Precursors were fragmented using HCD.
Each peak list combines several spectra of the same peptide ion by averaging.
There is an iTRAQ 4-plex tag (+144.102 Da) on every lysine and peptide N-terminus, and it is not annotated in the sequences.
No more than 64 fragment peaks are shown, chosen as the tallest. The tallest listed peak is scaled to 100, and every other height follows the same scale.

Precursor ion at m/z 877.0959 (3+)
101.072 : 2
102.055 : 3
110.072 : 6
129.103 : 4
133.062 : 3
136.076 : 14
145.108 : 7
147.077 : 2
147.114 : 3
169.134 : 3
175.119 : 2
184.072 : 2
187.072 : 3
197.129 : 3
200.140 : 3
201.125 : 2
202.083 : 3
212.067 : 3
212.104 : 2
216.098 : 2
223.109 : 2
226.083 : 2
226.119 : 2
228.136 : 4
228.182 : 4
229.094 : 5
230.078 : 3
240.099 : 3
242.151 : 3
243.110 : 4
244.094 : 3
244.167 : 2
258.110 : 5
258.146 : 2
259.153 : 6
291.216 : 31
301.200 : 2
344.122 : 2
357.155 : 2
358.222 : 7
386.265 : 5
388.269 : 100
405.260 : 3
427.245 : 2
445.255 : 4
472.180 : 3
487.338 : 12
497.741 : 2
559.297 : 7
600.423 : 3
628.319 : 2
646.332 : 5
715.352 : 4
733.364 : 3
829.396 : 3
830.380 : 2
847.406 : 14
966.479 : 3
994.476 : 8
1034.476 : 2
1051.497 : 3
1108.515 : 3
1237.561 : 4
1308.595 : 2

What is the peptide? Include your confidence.
NVSNSSNFGGEASYDNNQIVPK
Match probability: 99%

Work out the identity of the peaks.
mz,ion
101.072,imm Q
102.055,imm E
136.076,imm Y
145.108,whole tag
169.134,internal-VP-CO
184.072,internal-SN-H2O
187.072,internal-GE
197.129,internal-VP
202.083,internal-SN
226.083,internal-GGE-H2O
229.094,internal-NN
230.078,internal-DN
240.099,internal-GEA-H2O
242.151,internal-QI
243.110,internal-NQ
244.094,internal-GGE
258.110,internal-GEA
259.153,b(1)
291.216,y(1)
344.122,internal-DNN
357.155,internal-NNQ
358.222,b(2)
388.269,y(2)
427.245,b(3)-H2O
445.255,b(3)
472.180,internal-DNNQ
487.338,y(3)
559.297,b(4)
600.423,y(4)
628.319,b(5)-H2O
646.332,b(5)
715.352,b(6)-H2O
733.364,b(6)
829.396,b(7)-H2O
830.380,b(7)-NH3
847.406,b(7)
966.479,a(8)
994.476,b(8)
1034.476,b(9)-NH3
1051.497,b(9)
1108.515,b(10)
1237.561,b(11)
1308.595,b(12)

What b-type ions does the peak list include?
b1, b2, b3, b4, b5, b6, b7, b8, b9, b10, b11 and b12.

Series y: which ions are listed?
y1, y2, y3 and y4.

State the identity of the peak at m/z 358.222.
Ion b(2) is the peak at m/z 358.222: the first 2 residues (NV), charge 1+.